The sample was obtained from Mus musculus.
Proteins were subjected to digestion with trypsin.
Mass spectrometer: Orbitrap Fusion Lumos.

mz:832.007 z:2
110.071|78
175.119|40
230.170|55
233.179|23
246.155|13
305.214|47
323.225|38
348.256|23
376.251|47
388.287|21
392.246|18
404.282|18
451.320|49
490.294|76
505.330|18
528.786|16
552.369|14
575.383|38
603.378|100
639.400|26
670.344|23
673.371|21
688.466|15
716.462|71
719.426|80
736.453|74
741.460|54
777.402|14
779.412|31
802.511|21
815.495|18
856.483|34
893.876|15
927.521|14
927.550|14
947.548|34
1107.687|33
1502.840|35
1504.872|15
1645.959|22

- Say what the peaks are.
  y(1)+ +K[TMTpro]	451.32
y(2)+ +T	552.37
y(3)+ +S	639.40
y(4)+ +P	736.45
y(6)+ +NP	947.55
b(1)+ +[TMTpro]-A	376.25
b(2)+ +N	490.29
b(3)+ +L	603.38
b(4)+ +L	716.46
b(6)+ +NP	927.55
y(4)-NH3+	719.43
y(5)-H2O+	815.50
a(1)+	348.26
a(3)+	575.38
a(4)+	688.47
whole tag	305.21

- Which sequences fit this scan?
  [TMTpro]-ANLLNPPSTK[TMTpro], 98%

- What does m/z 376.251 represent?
  The ion b(1)+ accounts for m/z 376.251: the first residue (A), charge 1+.

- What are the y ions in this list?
  y1, y2, y3, y4 and y6.